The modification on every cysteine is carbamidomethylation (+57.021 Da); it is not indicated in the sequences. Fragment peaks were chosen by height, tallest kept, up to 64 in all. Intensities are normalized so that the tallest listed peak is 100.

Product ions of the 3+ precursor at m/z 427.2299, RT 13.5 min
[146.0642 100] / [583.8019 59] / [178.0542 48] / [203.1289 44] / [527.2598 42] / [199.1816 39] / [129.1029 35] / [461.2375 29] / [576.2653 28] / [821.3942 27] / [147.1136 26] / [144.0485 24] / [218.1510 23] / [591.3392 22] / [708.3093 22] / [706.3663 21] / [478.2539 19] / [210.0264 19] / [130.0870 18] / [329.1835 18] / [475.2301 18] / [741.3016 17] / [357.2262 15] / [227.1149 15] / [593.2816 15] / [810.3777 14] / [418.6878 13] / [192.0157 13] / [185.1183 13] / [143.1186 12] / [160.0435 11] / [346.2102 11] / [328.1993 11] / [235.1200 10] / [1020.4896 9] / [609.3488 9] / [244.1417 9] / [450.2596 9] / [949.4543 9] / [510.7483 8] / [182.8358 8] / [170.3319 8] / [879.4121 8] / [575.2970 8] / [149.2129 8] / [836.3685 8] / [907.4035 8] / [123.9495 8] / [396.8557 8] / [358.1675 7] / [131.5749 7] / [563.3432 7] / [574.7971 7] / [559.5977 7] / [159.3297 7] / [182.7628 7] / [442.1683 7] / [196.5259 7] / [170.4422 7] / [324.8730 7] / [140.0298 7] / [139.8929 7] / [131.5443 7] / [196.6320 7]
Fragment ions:
- y1-H2O, 129.1029
- y1-NH3, 130.0870
- y1, 147.1136
- a2, 199.1816
- y2, 218.1510
- y3-H2O, 328.1993
- y3-NH3, 329.1835
- y3, 346.2102
- int LSR, 357.2262
- y4, 461.2375
- y8-NH3++, 475.2301
- int SRPH, 478.2539
- y9++, 527.2598
- y10-H2O++, 574.7971
- y10-H2O++ 13C, 575.2970
- y5, 576.2653
- y10++, 583.8019
- y7, 810.3777
- y8-NH3, 949.4543
Peptide candidates: {"ILSRPHN[Deamidated]DQAK": "confident, 99%"}
Modified residues: deamidation on N7 | Molecular formula: C54H90N18O18 | Theoretical neutral mass: 1278.6680 Da | Matched intensity: 40% | Cleavages seen: 8 of 10 | From protein: Serine hydroxymethyltransferase (glyA, A0A2C9CE24) | Residues: 383-393 | Protein's organism: Kuenenia stuttgartiensis | Measured neutral mass: 1278.668 Da | Order not shown by the fragments: S3-R4, P5-H6

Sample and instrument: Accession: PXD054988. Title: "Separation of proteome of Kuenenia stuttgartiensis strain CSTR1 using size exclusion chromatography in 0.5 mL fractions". The sample was obtained from Candidatus Kuenenia stuttgartensis. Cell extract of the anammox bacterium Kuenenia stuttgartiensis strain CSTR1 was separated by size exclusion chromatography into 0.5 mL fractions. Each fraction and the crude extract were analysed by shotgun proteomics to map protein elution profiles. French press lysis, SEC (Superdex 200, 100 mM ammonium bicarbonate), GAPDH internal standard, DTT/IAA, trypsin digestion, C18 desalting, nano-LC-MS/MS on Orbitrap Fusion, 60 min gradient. Recorded for this sample: run type: fraction series; strain: CSTR1; material: cell extract; extract: size exclusion fraction F17 (0.5 mL); fraction: F17. The digesting enzyme was trypsin. Spectra from Orbitrap Fusion, fragmentation method HCD.